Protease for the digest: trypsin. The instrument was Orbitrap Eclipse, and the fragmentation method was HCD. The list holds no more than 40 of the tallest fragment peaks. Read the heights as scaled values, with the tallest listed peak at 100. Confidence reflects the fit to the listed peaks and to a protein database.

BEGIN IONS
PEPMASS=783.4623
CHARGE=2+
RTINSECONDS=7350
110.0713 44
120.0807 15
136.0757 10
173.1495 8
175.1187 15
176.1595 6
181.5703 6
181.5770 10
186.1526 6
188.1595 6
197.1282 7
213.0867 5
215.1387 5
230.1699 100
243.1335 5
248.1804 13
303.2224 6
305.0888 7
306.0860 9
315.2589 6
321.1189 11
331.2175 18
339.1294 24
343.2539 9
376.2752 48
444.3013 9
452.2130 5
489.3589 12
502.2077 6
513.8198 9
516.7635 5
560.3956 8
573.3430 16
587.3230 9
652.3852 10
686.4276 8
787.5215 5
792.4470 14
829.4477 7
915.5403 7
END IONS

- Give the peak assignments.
  120.08 -> immonium F, 230.17 -> tag ion, 303.22 -> a1, 331.22 -> b1, 376.28 -> y1, 444.30 -> b2, 573.34 -> b3, 652.39 -> y3, 686.43 -> b4

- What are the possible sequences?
  (tmt)-TIELIDFEK(tmt) (very high, 99%)

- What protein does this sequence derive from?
  DNA-directed RNA polymerase III subunit RPC2 (Polr3b, P59470), residues 724 to 732.

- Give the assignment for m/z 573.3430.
  At m/z 573.3430 the ion is b3, which denotes the first 3 residues (TIE), charge 1+.